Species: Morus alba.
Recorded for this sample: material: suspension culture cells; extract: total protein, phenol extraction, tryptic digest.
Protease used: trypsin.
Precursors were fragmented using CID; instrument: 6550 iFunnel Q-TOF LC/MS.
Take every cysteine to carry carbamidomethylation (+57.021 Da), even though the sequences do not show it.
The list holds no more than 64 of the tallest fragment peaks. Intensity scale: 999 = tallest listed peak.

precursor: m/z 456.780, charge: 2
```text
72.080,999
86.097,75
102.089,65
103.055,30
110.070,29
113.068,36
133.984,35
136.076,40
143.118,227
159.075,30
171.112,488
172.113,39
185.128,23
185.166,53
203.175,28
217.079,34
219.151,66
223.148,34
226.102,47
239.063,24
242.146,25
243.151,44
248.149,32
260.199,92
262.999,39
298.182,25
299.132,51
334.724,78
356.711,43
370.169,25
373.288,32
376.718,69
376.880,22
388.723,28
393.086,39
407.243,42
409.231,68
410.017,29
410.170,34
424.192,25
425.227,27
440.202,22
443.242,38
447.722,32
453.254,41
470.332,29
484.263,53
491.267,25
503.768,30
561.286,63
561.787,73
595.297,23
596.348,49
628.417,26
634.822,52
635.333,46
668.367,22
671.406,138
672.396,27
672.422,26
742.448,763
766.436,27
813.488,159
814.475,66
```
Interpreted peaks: 260.199 [y2], 373.288 [y3], 470.332 [y4], 671.406 [y6], 742.448 [y7], 813.488 [y8], 407.243 [y8++], 171.112 [b2], 242.146 [b3], 766.436 [b8], 143.118 [a2], 159.075 [int(AS)], 299.132 [int(SNP)], 370.169 [int(ASNP)], 72.080 [V immonium], 86.097 [L/I immonium]
Rank 1: VAASNPLLK
Reliability: 0.99
Next best: nothing close
PTMs: none
Formula: C41H73N11O12
Intensity explained: 63%
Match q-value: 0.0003
Source protein: Inositol-1-monophosphatase (L484_004271, W9RJH3)
Stretches of unproven order: S4-N5